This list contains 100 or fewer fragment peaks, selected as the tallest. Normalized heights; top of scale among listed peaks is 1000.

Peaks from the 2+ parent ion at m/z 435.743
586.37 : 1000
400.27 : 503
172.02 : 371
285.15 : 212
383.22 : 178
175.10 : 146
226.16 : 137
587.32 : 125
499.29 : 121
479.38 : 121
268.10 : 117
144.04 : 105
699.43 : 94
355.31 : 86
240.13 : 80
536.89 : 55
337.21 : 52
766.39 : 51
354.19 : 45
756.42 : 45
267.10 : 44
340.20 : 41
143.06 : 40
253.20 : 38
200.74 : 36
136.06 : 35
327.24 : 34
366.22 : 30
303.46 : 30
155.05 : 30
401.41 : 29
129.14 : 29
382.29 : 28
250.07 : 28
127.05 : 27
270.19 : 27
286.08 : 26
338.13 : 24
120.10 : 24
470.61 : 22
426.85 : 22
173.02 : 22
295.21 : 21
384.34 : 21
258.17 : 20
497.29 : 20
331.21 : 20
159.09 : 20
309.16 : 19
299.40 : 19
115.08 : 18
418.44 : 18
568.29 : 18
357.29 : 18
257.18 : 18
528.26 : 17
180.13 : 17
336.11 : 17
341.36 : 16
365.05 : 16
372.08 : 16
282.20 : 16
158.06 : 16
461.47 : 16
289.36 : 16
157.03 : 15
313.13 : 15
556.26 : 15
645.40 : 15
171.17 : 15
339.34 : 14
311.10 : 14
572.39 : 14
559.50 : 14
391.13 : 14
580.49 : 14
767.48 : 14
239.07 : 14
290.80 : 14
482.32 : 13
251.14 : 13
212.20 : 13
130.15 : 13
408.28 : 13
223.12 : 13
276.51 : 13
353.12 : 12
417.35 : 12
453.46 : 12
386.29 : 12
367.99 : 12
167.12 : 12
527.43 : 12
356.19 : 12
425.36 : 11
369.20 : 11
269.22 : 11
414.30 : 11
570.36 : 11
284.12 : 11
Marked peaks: 175.10: y1+ +R, 400.27: y3+ +PQ, 499.29: y4+ +V, 586.37: y5+ +S, 699.43: y6+ +I, 756.42: y7+ +G, 172.02: b2+ +NG, 285.15: b3+ +I, 382.29: y3-H2O+, 383.22: y3-NH3+, 155.05: b2-NH3+, 267.10: b3-H2O+, 268.10: b3-NH3+, 354.19: b4-H2O+, 144.04: a2+, 426.85: precursor-H2O++, 384.34: y3-NH3+ isotope, 401.41: y3+ isotope, 587.32: y5+ isotope
Likeliest peptide: NGISVPQR
Confidence: high
PTMs: none
Elemental formula: C36H63N13O12
Calculated monoisotopic mass: 869.4719 Da
Matched intensity: 63%
Source protein: Efflux RND transporter periplasmic adaptor subunit (N4G62_00445, A0ABU5LKP7)
Location: 302-309
Order taken from the database: P6-Q7

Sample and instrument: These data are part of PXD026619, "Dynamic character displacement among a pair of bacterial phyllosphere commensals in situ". Organisms in this study: Rhizobium sp. Leaf68 and Sphingomonas sp. Leaf257. enzyme=trypsin. Fragment spectra were generated by HCD and measured on Orbitrap Fusion. Low-resolution MS/MS; allow 0.5 m/z on fragment masses.